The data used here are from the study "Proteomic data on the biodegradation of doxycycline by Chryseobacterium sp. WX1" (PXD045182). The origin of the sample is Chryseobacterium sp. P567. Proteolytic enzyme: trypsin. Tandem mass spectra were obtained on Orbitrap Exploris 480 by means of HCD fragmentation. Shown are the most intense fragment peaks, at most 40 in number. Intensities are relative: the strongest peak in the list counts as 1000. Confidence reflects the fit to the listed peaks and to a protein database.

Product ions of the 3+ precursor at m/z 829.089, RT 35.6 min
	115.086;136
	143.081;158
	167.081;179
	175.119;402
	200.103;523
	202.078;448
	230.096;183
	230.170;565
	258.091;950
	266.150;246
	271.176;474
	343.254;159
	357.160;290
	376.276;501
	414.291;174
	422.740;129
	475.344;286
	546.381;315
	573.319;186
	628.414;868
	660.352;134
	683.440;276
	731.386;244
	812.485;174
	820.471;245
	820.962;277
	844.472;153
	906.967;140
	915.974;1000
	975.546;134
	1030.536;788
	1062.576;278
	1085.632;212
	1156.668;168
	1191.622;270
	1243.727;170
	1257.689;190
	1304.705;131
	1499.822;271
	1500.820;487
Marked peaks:
376.276  y1
475.344  y2
546.381  y3
683.440  y4
812.485  y5
975.546  y6
1062.576  y7
1191.622  y8
1304.705  y9
915.974  y15^2
143.081  b2
200.103  b3
906.967  y15-H2O^2
115.086  a2
357.160  internal VPC(+57.02)
230.170  cleaved tag
Top hit: AAGVPC(+57.02)VPGSDGLIESYEHAVK(+229.16), firm
Modified residues: carbamidomethylation on C6 and a TMT 6/10/11-plex tag on K22
Chemical formula: C106[13C]4H174N27[15N]O35S
Theoretical neutral mass: 2484.2522 Da
Source protein: Biotin carboxylase (accC, A0A1Z3W569)
Location: 125-146
Measured neutral mass: 2484.245 Da
Order not shown by the fragments: V4-V7, P8-L13